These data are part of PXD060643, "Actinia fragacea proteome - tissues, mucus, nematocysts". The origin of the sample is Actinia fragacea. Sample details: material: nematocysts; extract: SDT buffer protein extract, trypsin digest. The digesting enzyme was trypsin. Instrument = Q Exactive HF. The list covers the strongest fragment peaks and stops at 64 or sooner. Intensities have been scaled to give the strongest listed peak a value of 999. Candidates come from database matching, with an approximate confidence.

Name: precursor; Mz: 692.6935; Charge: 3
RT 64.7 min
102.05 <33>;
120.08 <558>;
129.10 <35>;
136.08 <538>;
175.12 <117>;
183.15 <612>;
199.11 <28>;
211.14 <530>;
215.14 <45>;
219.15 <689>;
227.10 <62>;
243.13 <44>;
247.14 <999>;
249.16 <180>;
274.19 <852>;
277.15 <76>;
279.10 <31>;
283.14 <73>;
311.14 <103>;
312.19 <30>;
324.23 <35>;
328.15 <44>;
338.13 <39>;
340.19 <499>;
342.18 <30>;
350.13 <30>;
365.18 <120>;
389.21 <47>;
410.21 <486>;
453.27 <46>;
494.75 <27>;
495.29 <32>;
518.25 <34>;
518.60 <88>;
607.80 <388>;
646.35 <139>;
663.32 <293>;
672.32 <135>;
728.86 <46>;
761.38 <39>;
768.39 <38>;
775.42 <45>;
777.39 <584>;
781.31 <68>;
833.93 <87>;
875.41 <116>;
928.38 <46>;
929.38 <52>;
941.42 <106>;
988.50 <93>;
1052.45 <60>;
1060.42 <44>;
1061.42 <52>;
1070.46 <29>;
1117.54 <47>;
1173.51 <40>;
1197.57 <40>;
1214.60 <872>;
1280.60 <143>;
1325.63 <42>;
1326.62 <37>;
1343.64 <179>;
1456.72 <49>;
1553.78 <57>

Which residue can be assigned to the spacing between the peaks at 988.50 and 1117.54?
Gap of 129.04 observed, consistent with residue mass 129.04 for glutamate (E).

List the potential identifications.
VFYLPIEPELNDKEDVR - very high

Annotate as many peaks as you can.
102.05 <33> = immonium E;
120.08 <558> = immonium F;
129.10 <35> = n/a;
136.08 <538> = immonium Y;
175.12 <117> = y1;
183.15 <612> = int. LP-CO;
199.11 <28> = int. EP-CO;
211.14 <530> = int. LP;
215.14 <45> = int. IE-CO;
219.15 <689> = a2;
227.10 <62> = int. EP;
243.13 <44> = int. IE;
247.14 <999> = b2;
249.16 <180> = int. YL-CO;
274.19 <852> = y2;
277.15 <76> = int. YL;
279.10 <31> = n/a;
283.14 <73> = int. FY-CO;
311.14 <103> = int. FY;
312.19 <30> = n/a;
324.23 <35> = int. LPI;
328.15 <44> = n/a;
338.13 <39> = n/a;
340.19 <499> = int. PIE;
342.18 <30> = n/a;
350.13 <30> = n/a;
365.18 <120> = n/a;
389.21 <47> = y3;
410.21 <486> = b3;
453.27 <46> = int. LPIE;
494.75 <27> = y8++;
495.29 <32> = n/a;
518.25 <34> = y4;
518.60 <88> = n/a;
607.80 <388> = y10++;
646.35 <139> = y5;
663.32 <293> = y11-H2O++;
672.32 <135> = y11++;
728.86 <46> = y12++;
761.38 <39> = y6;
768.39 <38> = y13-H2O++;
775.42 <45> = n/a;
777.39 <584> = y13++;
781.31 <68> = n/a;
833.93 <87> = y14++;
875.41 <116> = y7;
928.38 <46> = n/a;
929.38 <52> = n/a;
941.42 <106> = n/a;
988.50 <93> = y8;
1052.45 <60> = n/a;
1060.42 <44> = n/a;
1061.42 <52> = n/a;
1070.46 <29> = n/a;
1117.54 <47> = y9;
1173.51 <40> = n/a;
1197.57 <40> = y10-NH3;
1214.60 <872> = y10;
1280.60 <143> = n/a;
1325.63 <42> = y11-H2O;
1326.62 <37> = y11-NH3;
1343.64 <179> = y11;
1456.72 <49> = y12;
1553.78 <57> = y13

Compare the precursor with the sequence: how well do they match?
The calculated m/z equals 692.6931; accordingly, the error equals +0.6 ppm.

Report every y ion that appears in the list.
y1, y2, y3, y4, y5, y6, y7, y8, y9, y10, y11, y12, y13 and y14.

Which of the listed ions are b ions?
b2 and b3.